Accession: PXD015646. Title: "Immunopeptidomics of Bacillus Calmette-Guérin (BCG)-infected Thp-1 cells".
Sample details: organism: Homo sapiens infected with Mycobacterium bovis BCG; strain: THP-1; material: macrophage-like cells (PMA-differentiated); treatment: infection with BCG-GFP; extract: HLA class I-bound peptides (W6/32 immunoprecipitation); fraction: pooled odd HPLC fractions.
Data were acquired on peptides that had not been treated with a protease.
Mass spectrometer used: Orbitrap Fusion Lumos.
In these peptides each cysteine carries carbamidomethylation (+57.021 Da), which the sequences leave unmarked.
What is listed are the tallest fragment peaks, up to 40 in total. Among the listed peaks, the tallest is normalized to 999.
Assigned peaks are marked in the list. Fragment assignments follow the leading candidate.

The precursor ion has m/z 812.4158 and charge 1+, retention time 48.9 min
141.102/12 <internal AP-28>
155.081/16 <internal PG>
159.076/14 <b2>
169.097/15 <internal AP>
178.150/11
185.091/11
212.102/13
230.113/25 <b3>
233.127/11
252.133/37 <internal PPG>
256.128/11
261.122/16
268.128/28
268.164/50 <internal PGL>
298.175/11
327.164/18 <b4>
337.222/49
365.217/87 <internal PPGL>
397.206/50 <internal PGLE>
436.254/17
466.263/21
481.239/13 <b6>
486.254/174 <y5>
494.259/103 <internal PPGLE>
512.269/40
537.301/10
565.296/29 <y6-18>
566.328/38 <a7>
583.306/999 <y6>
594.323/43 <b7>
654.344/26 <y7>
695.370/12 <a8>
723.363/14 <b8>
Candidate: SAAPPGLEA
P(correct): 98%
Error: +1.2 ppm | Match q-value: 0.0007 | Neutral mass: 811.409 Da | Order not shown by the fragments: S1-A2, P5-G6